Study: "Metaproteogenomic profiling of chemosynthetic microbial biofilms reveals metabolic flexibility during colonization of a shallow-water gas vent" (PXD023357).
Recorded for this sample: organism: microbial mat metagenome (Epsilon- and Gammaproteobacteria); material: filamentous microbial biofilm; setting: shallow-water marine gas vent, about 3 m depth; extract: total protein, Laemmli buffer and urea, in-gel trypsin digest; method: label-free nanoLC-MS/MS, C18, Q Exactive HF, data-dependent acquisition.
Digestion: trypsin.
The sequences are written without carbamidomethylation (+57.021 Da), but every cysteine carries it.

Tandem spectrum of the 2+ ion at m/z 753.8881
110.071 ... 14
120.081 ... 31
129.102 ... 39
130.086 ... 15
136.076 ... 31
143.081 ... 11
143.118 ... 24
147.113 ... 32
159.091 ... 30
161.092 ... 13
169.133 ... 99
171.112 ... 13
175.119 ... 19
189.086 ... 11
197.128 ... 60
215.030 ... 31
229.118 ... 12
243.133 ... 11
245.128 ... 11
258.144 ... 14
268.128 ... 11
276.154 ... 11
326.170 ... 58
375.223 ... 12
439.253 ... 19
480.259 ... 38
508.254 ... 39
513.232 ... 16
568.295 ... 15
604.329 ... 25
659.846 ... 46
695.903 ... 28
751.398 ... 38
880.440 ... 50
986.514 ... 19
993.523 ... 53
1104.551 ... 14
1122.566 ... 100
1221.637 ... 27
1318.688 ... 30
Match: STPVELEFTQVEK, 0.99
Modifications: none; Calculated mass: 1505.7613 Da; Mass error: +0.2 ppm; Intensity explained: 72%; Bond coverage: 10 of 12; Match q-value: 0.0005; Measured neutral mass: 1505.762 Da
Fragment assignments: y1 = 147.113; y2 = 276.154; y3 = 375.223; y5 = 604.329; y6 = 751.398; y7 = 880.440; y8 = 993.523; y9 = 1122.566; y10 = 1221.637; y11 = 1318.688; y11++ = 659.846; b2 = 189.086; y1-H2O = 129.102; y1-NH3 = 130.086; y9-H2O = 1104.551; b3-H2O = 268.128; a2 = 161.092; a3 = 258.144; int. PV-CO = 169.133; int. PV = 197.128; int. VE = 229.118; int. EL = 243.133; int. PVE = 326.170; int. PVEL = 439.253; int. PVELE = 568.295; F immonium = 120.081